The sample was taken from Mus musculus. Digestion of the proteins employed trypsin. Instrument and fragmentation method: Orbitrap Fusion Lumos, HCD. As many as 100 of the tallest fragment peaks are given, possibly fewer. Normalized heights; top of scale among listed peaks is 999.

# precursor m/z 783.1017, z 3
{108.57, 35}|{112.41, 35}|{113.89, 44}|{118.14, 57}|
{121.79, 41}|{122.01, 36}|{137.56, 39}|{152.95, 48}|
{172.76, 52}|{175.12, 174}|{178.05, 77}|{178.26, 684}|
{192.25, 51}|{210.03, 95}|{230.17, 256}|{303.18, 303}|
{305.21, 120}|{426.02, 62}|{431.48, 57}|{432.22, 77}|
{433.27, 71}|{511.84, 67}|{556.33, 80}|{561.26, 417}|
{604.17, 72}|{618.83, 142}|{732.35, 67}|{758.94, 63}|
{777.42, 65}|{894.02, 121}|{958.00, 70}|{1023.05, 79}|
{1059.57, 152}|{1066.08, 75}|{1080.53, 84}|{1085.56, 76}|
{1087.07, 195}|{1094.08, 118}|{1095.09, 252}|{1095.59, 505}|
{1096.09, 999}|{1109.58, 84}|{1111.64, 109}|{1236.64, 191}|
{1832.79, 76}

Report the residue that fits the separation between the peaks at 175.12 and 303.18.
Difference 128.06, in line with glutamine (Q) (residue mass 128.06).

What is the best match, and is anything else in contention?
(tmtpro)-QMK(tmtpro)DK(tmtpro)QDEEQR, probability 0.99

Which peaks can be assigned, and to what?
175.12: y(1)+; 303.18: y(2)+; 432.22: y(3)+; 561.26: y(4)+; 1236.64: y(7)+; 618.83: y(7)++; 958.00: y(10)++; 433.27: b(1)+; 1111.64: b(4)+; 556.33: b(4)++; 894.02: b(7)++; 1023.05: b(9)++; 1087.07: b(10)++; 777.42: prec-NH3+++; 305.21: cleaved tag

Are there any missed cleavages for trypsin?
Total missed: 2 (after K3 and K5).